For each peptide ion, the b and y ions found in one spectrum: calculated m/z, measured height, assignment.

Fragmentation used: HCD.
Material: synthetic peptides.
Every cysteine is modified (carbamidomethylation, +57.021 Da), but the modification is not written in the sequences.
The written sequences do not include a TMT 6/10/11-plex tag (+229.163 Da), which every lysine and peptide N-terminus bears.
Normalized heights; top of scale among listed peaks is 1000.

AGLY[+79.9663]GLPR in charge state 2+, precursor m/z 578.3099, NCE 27
Peak: 175.119, Intensity: 220 y1
Peak: 272.172, Intensity: 1000 y2
Peak: 301.207, Intensity: 340 b1
Peak: 358.229, Intensity: 70 b2
Peak: 385.256, Intensity: 30 y3
Peak: 442.277, Intensity: 40 y4
Peak: 471.313, Intensity: 50 b3
Peak: 685.307, Intensity: 30 y5
Peak: 771.364, Intensity: 70 b5
Peak: 798.391, Intensity: 50 y6
Peak: 855.412, Intensity: 200 y7
Peak: 884.448, Intensity: 640 b6
Peak: 981.501, Intensity: 70 b7

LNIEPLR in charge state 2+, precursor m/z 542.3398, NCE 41
Peak: 175.119, Intensity: 1000 y1
Peak: 288.203, Intensity: 30 y2
Peak: 343.254, Intensity: 270 b1
Peak: 385.256, Intensity: 840 y3
Peak: 457.297, Intensity: 830 b2
Peak: 514.298, Intensity: 70 y4
Peak: 570.381, Intensity: 480 b3
Peak: 627.382, Intensity: 60 y5
Peak: 699.424, Intensity: 640 b4
Peak: 741.425, Intensity: 150 y6
Peak: 796.477, Intensity: 80 b5

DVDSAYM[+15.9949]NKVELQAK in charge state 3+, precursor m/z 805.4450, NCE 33
Peak: 345.197, Intensity: 625 b1
Peak: 376.276, Intensity: 500 y1
Peak: 444.266, Intensity: 250 b2
Peak: 447.313, Intensity: 375 y2
Peak: 559.292, Intensity: 1000 b3
Peak: 575.371, Intensity: 375 y3
Peak: 637.416, Intensity: 250 y7++
Peak: 646.325, Intensity: 125 b4
Peak: 688.456, Intensity: 500 y4
Peak: 694.437, Intensity: 250 y8++
Peak: 717.362, Intensity: 375 b5
Peak: 749.884, Intensity: 250 b9++
Peak: 799.418, Intensity: 375 b10++
Peak: 817.498, Intensity: 750 y5
Peak: 863.940, Intensity: 125 b11++
Peak: 880.425, Intensity: 250 b6
Peak: 916.567, Intensity: 250 y6
Peak: 928.521, Intensity: 250 y12++

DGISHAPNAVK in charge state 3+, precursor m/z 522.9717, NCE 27
Peak: 330.716, Intensity: 10 y4++
Peak: 370.200, Intensity: 470 b5++
Peak: 376.276, Intensity: 190 y1
Peak: 379.242, Intensity: 1000 y5++
Peak: 405.719, Intensity: 630 b6++
Peak: 414.761, Intensity: 130 y6++
Peak: 454.245, Intensity: 20 b7++
Peak: 475.344, Intensity: 160 y2
Peak: 483.290, Intensity: 20 y7++
Peak: 511.267, Intensity: 90 b8++
Peak: 515.303, Intensity: 20 b3
Peak: 546.381, Intensity: 120 y3
Peak: 546.785, Intensity: 110 b9++
Peak: 596.320, Intensity: 40 b10++
Peak: 602.335, Intensity: 80 b4
Peak: 660.424, Intensity: 80 y4
Peak: 739.394, Intensity: 170 b5
Peak: 757.477, Intensity: 500 y5
Peak: 810.431, Intensity: 450 b6
Peak: 828.514, Intensity: 30 y6

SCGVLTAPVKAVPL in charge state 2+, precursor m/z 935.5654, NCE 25
Peak: 229.155, Intensity: 20 y2
Peak: 317.202, Intensity: 10 b1
Peak: 633.323, Intensity: 40 b4
Peak: 736.439, Intensity: 90 b10++
Peak: 746.407, Intensity: 30 b5
Peak: 756.518, Intensity: 10 y5
Peak: 771.958, Intensity: 290 b11++
Peak: 821.492, Intensity: 1000 b12++
Peak: 847.455, Intensity: 30 b6
Peak: 918.492, Intensity: 50 b7

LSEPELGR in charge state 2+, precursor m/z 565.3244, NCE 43
Peak: 175.119, Intensity: 760 y1
Peak: 232.140, Intensity: 190 y2
Peak: 343.254, Intensity: 470 b1
Peak: 345.224, Intensity: 520 y3
Peak: 430.286, Intensity: 450 b2
Peak: 474.267, Intensity: 30 y4
Peak: 559.329, Intensity: 1000 b3
Peak: 571.320, Intensity: 760 y5
Peak: 656.382, Intensity: 120 b4
Peak: 700.362, Intensity: 30 y6
Peak: 785.424, Intensity: 270 b5
Peak: 787.394, Intensity: 140 y7
Peak: 898.508, Intensity: 10 b6

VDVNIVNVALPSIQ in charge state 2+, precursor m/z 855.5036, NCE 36
Peak: 147.076, Intensity: 60 y1
Peak: 260.160, Intensity: 100 y2
Peak: 329.239, Intensity: 80 b1
Peak: 347.193, Intensity: 30 y3
Peak: 444.245, Intensity: 440 y4
Peak: 543.334, Intensity: 140 b3
Peak: 557.329, Intensity: 40 y5
Peak: 657.377, Intensity: 770 b4
Peak: 770.461, Intensity: 1000 b5
Peak: 869.529, Intensity: 560 b6
Peak: 983.572, Intensity: 770 b7
Peak: 1082.641, Intensity: 390 b8
Peak: 1153.678, Intensity: 600 b9
Peak: 1266.762, Intensity: 160 b10

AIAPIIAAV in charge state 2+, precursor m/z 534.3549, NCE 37
Peak: 118.086, Intensity: 50 y1
Peak: 189.123, Intensity: 90 y2
Peak: 260.160, Intensity: 10 y3
Peak: 301.207, Intensity: 40 b1
Peak: 414.291, Intensity: 80 b2
Peak: 485.328, Intensity: 420 b3
Peak: 486.329, Intensity: 60 y5
Peak: 582.381, Intensity: 70 b4
Peak: 583.381, Intensity: 10 y6
Peak: 695.465, Intensity: 1000 b5
Peak: 808.549, Intensity: 100 b6
Peak: 879.586, Intensity: 30 b7

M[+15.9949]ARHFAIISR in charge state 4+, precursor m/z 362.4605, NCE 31
Peak: 175.119, Intensity: 390 y1
Peak: 188.121, Intensity: 30 y3++
Peak: 244.663, Intensity: 20 y4++
Peak: 247.806, Intensity: 90 b4+++
Peak: 262.151, Intensity: 570 y2
Peak: 296.829, Intensity: 40 b5+++
Peak: 302.676, Intensity: 200 b3++
Peak: 320.508, Intensity: 20 b6+++
Peak: 358.202, Intensity: 60 b7+++
Peak: 371.205, Intensity: 1000 b4++
Peak: 375.235, Intensity: 1000 y3
Peak: 444.739, Intensity: 520 b5++
Peak: 480.258, Intensity: 570 b6++
Peak: 488.319, Intensity: 480 y4
Peak: 536.800, Intensity: 60 b7++
Peak: 559.356, Intensity: 90 y5
Peak: 604.344, Intensity: 150 b3
Peak: 741.403, Intensity: 20 b4

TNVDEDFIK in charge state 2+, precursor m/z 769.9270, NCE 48
Peak: 331.218, Intensity: 700 b1
Peak: 376.276, Intensity: 1000 y1
Peak: 445.261, Intensity: 930 b2
Peak: 489.360, Intensity: 290 y2
Peak: 544.329, Intensity: 210 b3
Peak: 636.428, Intensity: 260 y3
Peak: 659.356, Intensity: 620 b4
Peak: 751.455, Intensity: 50 y4
Peak: 788.399, Intensity: 100 b5
Peak: 880.498, Intensity: 40 y5
Peak: 903.426, Intensity: 550 b6
Peak: 1050.494, Intensity: 40 b7

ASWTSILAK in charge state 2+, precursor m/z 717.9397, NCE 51
Peak: 301.207, Intensity: 1000 b1
Peak: 376.276, Intensity: 370 y1
Peak: 388.239, Intensity: 1000 b2
Peak: 447.313, Intensity: 280 y2
Peak: 560.397, Intensity: 170 y3
Peak: 574.319, Intensity: 410 b3
Peak: 673.481, Intensity: 30 y4
Peak: 675.366, Intensity: 380 b4
Peak: 760.513, Intensity: 30 y5
Peak: 762.398, Intensity: 310 b5
Peak: 875.482, Intensity: 40 b6

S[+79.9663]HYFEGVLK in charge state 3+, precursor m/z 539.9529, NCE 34
Peak: 245.184, Intensity: 40 y2++
Peak: 267.617, Intensity: 120 b2++
Peak: 349.149, Intensity: 280 b3++
Peak: 376.276, Intensity: 650 y1
Peak: 397.169, Intensity: 40 b1
Peak: 422.683, Intensity: 140 b4++
Peak: 487.205, Intensity: 190 b5++
Peak: 489.360, Intensity: 1000 y2
Peak: 515.715, Intensity: 420 b6++
Peak: 534.227, Intensity: 140 b2
Peak: 565.250, Intensity: 20 b7++
Peak: 588.428, Intensity: 120 y3
Peak: 645.450, Intensity: 510 y4
Peak: 697.291, Intensity: 190 b3
Peak: 774.492, Intensity: 230 y5
Peak: 844.359, Intensity: 30 b4
Peak: 921.561, Intensity: 70 y6
Peak: 973.402, Intensity: 10 b5
Peak: 1030.423, Intensity: 30 b6

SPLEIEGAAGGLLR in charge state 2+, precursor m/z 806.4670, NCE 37
Peak: 175.119, Intensity: 390 y1
Peak: 288.203, Intensity: 80 y2
Peak: 317.202, Intensity: 910 b1
Peak: 401.287, Intensity: 10 y3
Peak: 458.309, Intensity: 30 y4
Peak: 515.330, Intensity: 60 y5
Peak: 527.339, Intensity: 120 b3
Peak: 586.367, Intensity: 80 y6
Peak: 648.370, Intensity: 30 y13++
Peak: 656.382, Intensity: 410 b4
Peak: 657.404, Intensity: 120 y7
Peak: 714.426, Intensity: 470 y8
Peak: 769.466, Intensity: 180 b5
Peak: 843.468, Intensity: 290 y9
Peak: 898.508, Intensity: 190 b6
Peak: 955.530, Intensity: 100 b7
Peak: 956.552, Intensity: 390 y10
Peak: 1026.567, Intensity: 120 b8
Peak: 1085.595, Intensity: 230 y11
Peak: 1097.604, Intensity: 80 b9
Peak: 1154.625, Intensity: 50 b10
Peak: 1198.679, Intensity: 110 y12
Peak: 1211.647, Intensity: 150 b11
Peak: 1295.732, Intensity: 1000 y13
Peak: 1324.731, Intensity: 70 b12
Peak: 1437.815, Intensity: 80 b13

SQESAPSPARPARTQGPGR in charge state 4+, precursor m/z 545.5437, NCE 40
Peak: 175.119, Intensity: 355 y1
Peak: 317.202, Intensity: 194 b1
Peak: 329.193, Intensity: 97 y3
Peak: 386.215, Intensity: 194 y4
Peak: 421.906, Intensity: 161 y12+++
Peak: 445.261, Intensity: 645 b2
Peak: 470.260, Intensity: 387 y9++
Peak: 483.267, Intensity: 355 y14+++
Peak: 506.946, Intensity: 97 y15+++
Peak: 514.273, Intensity: 65 y5
Peak: 522.285, Intensity: 65 b13+++
Peak: 535.957, Intensity: 226 y16+++
Peak: 574.303, Intensity: 871 b3
Peak: 578.971, Intensity: 97 y17+++
Peak: 615.321, Intensity: 387 y6
Peak: 617.661, Intensity: 32 b16+++
Peak: 620.828, Intensity: 65 b10++
Peak: 621.658, Intensity: 129 y18+++
Peak: 632.355, Intensity: 97 y12++
Peak: 661.335, Intensity: 1000 b4
Peak: 669.019, Intensity: 194 b18+++
Peak: 669.354, Intensity: 161 b11++
Peak: 675.871, Intensity: 65 y13++
Peak: 724.397, Intensity: 355 y14++
Peak: 732.373, Intensity: 742 b5
Peak: 759.916, Intensity: 97 y15++
Peak: 782.923, Intensity: 32 b13++
Peak: 803.432, Intensity: 161 y16++
Peak: 867.953, Intensity: 97 y17++
Peak: 897.476, Intensity: 65 b15++
Peak: 916.457, Intensity: 97 b7
Peak: 939.512, Intensity: 65 y9